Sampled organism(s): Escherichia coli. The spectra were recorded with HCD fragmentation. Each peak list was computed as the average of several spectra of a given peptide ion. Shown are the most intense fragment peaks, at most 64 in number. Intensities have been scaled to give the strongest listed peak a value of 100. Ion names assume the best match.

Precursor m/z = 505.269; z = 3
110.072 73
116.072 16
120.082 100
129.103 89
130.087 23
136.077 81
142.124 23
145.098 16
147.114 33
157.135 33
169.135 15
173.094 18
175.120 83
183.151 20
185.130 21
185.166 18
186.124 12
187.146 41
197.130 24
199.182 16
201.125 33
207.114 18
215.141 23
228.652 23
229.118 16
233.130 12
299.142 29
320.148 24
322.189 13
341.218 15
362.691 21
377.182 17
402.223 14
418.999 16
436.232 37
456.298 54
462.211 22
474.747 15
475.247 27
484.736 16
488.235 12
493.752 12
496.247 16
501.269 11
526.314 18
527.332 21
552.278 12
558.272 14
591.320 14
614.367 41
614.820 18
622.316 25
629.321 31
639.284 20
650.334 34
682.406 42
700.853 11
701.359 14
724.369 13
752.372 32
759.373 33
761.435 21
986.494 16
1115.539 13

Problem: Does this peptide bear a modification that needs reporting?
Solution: No, there is none to report.

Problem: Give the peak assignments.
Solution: 110.072 imm(H), 120.082 imm(F), 136.077 imm(Y), 175.120 y1, 187.146 a2, 197.130 b2-H2O, 215.141 b2, 475.247 y3, 493.752 y7^2, 558.272 y8^2, 614.820 y9^2, 622.316 y4, 650.334 y10^2, 700.853 y11^2, 701.359 y11^2 isotope, 759.373 y5, 986.494 y7, 1115.539 y8

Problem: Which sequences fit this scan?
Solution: {"LTALENLHFYHR": "99%"}

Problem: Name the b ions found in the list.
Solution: b2.

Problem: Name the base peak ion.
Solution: m/z 120.082 = imm(F); the immonium ion of phenylalanine.